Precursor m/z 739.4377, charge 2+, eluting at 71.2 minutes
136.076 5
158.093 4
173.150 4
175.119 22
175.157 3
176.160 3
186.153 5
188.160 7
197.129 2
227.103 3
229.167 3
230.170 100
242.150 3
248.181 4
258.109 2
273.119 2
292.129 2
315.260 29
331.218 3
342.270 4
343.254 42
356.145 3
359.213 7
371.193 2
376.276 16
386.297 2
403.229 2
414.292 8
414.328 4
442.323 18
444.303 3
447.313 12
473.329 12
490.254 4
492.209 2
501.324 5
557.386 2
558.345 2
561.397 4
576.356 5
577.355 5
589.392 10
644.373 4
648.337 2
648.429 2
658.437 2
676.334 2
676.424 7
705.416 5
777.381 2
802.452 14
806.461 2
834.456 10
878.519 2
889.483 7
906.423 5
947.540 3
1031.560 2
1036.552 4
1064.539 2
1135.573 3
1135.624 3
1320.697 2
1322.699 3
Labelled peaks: 230.170: tag ion | 315.260: a1 | 343.254: b1 | 356.145: internal PEE | 376.276: y1 | 414.328: a2 | 442.323: b2 | 447.313: y2 | 558.345: y3-H2O | 561.397: a3 | 576.356: y3 | 589.392: b3 | 648.429: a4 | 676.424: b4 | 802.452: y5 | 889.483: y6 | 1031.560: b7 | 1036.552: y7 | 1135.624: y8
ID: [+229.1629]-IVFSPEEAK[+229.1629]
Probability: 99%
Intensity explained: 60%; Bond coverage: 7 of 8; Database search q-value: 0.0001; Protein: Succinate--CoA ligase [ADP-forming] subunit beta, mitochondrial (Sucla2, Q9Z2I9); Observed mass: 1476.861 Da; Residues whose order the peaks leave open: P5-E6

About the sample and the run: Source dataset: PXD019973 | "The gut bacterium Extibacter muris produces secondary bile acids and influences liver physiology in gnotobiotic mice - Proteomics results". The sample was taken from Mus musculus. Mice were colonized from birth with the minimal microbiota Oligo-MM with or without Extibacter muris and fed a low-fat or high-fat diet for eight weeks. Liver proteomes were measured by TMT-labelled untargeted proteomics to assess the effect of E. muris colonization. Liver lysed in urea/CHAPS buffer, desalted, TMT-10-plex labelled; nano-UPLC (C18, 150 min gradient) on Q Exactive HF; search against mouse UniProt in ProteomeDiscoverer 2.2. Sample conditions: material: liver. Proteolysis: trypsin. Acquisition instrument: Q Exactive HF.